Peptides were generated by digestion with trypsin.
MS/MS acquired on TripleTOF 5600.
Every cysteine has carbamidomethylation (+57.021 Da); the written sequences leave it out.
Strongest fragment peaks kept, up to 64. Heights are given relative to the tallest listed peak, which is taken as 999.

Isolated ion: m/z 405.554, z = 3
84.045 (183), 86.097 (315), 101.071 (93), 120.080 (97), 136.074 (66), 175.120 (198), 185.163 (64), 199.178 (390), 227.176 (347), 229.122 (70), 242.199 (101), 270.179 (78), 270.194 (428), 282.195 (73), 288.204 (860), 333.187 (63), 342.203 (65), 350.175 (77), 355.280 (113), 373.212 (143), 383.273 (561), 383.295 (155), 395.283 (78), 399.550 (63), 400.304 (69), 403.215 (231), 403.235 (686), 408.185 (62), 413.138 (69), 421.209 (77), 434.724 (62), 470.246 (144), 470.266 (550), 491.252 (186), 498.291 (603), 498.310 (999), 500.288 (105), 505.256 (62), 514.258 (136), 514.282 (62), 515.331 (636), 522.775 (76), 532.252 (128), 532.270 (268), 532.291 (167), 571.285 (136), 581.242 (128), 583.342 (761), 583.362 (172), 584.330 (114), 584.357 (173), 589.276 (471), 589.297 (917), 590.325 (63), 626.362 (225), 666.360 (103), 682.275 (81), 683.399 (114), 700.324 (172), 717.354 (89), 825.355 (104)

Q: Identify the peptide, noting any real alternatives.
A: RLLDQGEDLR, 99%

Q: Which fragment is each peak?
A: {"498.310": "b4", "589.297": "y5", "288.204": "y2", "403.235": "y3", "383.273": "b3", "270.194": "b2", "227.176": "int(LL)", "86.097": "imm. L/I", "532.270": "y4", "626.362": "b5", "175.120": "y1", "84.045": "imm. E-H2O", "700.324": "y6-NH3", "571.285": "y5-H2O", "514.258": "y4-H2O", "355.280": "a3", "666.360": "b6-NH3", "242.199": "a2", "101.071": "imm. Q", "717.354": "y6", "350.175": "y6-H2O²⁺", "342.203": "int(LLD)", "399.550": "precursor-H2O³⁺", "333.187": "b6-H2O²⁺", "408.185": "y7-NH3²⁺"}

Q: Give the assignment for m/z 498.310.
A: m/z 498.310 represents b4, namely the first 4 residues (RLLD), charge 1+.

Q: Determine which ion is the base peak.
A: m/z 498.310 is labelled b4, which refers to the first 4 residues (RLLD), charge 1+.

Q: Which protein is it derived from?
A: Cingulin (CGN, Q9P2M7), residues 429 to 438.

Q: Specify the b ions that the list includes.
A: b2, b3, b4 and b5.